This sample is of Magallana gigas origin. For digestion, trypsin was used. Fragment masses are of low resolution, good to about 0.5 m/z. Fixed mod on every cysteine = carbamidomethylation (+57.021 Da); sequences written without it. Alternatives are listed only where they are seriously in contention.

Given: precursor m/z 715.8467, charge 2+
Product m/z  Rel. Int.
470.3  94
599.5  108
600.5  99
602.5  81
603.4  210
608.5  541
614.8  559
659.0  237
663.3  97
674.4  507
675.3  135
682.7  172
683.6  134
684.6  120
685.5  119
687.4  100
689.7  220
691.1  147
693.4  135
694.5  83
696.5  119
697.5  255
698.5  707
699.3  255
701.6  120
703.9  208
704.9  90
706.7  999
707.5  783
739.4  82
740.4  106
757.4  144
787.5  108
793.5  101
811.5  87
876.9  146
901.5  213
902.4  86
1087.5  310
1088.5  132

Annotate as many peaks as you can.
{"y6": 603.4, "y7": 674.4, "y8": 787.5, "y9": 901.5, "y11": 1087.5, "y12²⁺": 608.5, "y13²⁺": 659.0, "b7": 757.4, "y5-H2O": 470.3, "b7-H2O": 739.4, "b7-NH3": 740.4, "b8-NH3": 811.5, "prec-H2O²⁺": 706.7, "y7 13C": 675.3, "y9 13C": 902.4, "y11 13C": 1088.5}

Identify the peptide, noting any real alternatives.
NTQGENIADNGGLK, very strong

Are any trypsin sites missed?
None present.